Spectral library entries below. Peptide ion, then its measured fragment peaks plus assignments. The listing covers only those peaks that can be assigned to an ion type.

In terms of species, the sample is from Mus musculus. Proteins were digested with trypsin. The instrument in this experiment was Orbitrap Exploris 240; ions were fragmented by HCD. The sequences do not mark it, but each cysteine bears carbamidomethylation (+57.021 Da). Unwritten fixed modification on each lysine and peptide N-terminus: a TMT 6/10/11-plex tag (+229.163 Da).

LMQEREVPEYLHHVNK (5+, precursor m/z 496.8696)
	110.070=999 (imm. H)
	136.074=639 (imm. Y)
	209.136=113 (int. HV-CO)
	230.167=313 (intact tag)
	237.131=81 (int. HV)
	251.147=100 (int. LH)
	275.121=130 (int. HH)
	343.249=196 (b1)
	363.721=352 (y4^2+)
	376.270=272 (y1)
	414.207=117 (int. YLH)
	432.250=293 (y5^2+)
	444.245=290 (b5^2+)
	474.288=93 (b2)
	488.790=83 (y6^2+)
	490.311=675 (y2)
	508.766=939 (b6^2+)
	558.299=822 (b7^2+)
	589.378=706 (y3)
	625.836=96 (y8-H2O^2+)
	671.345=428 (b9^2+)
	726.434=437 (y4)
	731.383=77 (b4)
	752.875=94 (b10^2+)
Reliability: confident

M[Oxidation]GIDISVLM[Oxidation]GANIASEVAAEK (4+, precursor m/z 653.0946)
	205.061=93 (int. M[Oxidation]G)
	217.078=83 (int. SE)
	230.166=211 (intact tag)
	243.105=75 (int. GAN)
	376.269=630 (y1)
	390.138=123 (int. M[Oxidation]GAN)
	487.300=78 (y2-H2O)
	505.310=707 (y2)
	547.302=176 (b3)
	576.346=999 (y3)
	598.329=233 (b4-CH4SO)
	647.382=924 (y4)
	662.327=551 (b4)
	711.411=86 (b5-CH4SO)
	746.447=174 (y5)
	775.408=310 (b5)
	798.442=169 (b6-CH4SO)
	844.428=518 (b6-H2O)
	862.439=455 (b6)
	897.510=118 (b7-CH4SO)
	943.495=174 (b7-H2O)
	961.505=542 (b7)
	1010.590=100 (b8-CH4SO)
	1033.555=121 (y8)
	1074.587=242 (b8)
Reliability: confident

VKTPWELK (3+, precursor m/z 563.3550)
	230.166=999 (intact tag)
	301.239=196 (a1)
	329.233=224 (b1)
	343.747=198 (b2^2+)
	376.270=474 (y1)
	394.270=348 (b3^2+)
	413.176=100 (int. PWE)
	489.352=586 (y2)
	535.833=214 (b5^2+)
	600.352=551 (b6^2+)
	618.393=554 (y3)
	656.895=135 (b7^2+)
	680.413=233 (y7^2+)
	686.485=165 (b2)
	787.531=123 (b3)
	804.468=314 (y4)
	901.519=948 (y5)
	1002.565=251 (y6)
	1199.699=100 (b6)
Reliability: confident

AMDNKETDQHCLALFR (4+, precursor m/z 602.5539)
	110.070=999 (imm. H)
	120.079=104 (imm. F)
	133.041=87 (imm. C(cam))
	158.090=52 (y1-NH3)
	175.116=206 (y1)
	230.166=196 (intact tag)
	246.123=62 (int. CL-CO)
	274.118=49 (int. CL)
	301.203=73 (b1)
	305.156=105 (y2-NH3)
	322.182=56 (y2)
	345.154=122 (int. CLA)
	432.241=57 (b2)
	435.265=90 (y3)
	458.737=55 (y7^2+)
	506.300=296 (y4)
	509.784=164 (b5^2+)
	547.266=231 (b3)
	574.304=185 (b6^2+)
	619.383=421 (y5)
	624.827=82 (b7^2+)
	673.335=59 (b8-H2O^2+)
	682.339=931 (b8^2+)
	746.367=343 (b9^2+)
	779.410=658 (y6)
	916.466=108 (y7)
Reliability: confident

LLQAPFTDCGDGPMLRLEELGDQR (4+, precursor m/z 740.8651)
	120.079=86 (imm. F)
	133.041=85 (imm. C(cam))
	175.116=109 (y1)
	217.130=179 (int. PF-CO)
	230.166=97 (intact tag)
	245.124=101 (int. PF)
	286.147=73 (y2-NH3)
	303.173=909 (y2)
	315.254=58 (a1)
	328.161=42 (int. PFT-H2O)
	343.249=196 (b1)
	346.171=53 (int. PFT)
	456.331=314 (b2)
	461.195=43 (int. PFTD)
	556.393=107 (a3)
	584.387=826 (b3)
	588.300=87 (y5)
	627.429=134 (a4)
	638.397=41 (b4-NH3)
	655.423=999 (b4)
	717.339=58 (y6)
	728.869=52 (y12^2+)
	748.868=46 (y13-NH3^2+)
	757.379=570 (y13^2+)
	814.891=45 (y14^2+)
	843.403=133 (y15^2+)
	846.379=56 (y7)
	871.544=48 (a6)
	899.539=91 (b6)
	923.416=157 (y16^2+)
	959.460=71 (y8)
	980.927=61 (y17^2+)
	1031.452=78 (y18^2+)
	1098.533=45 (y9-NH3)
Reliability: confident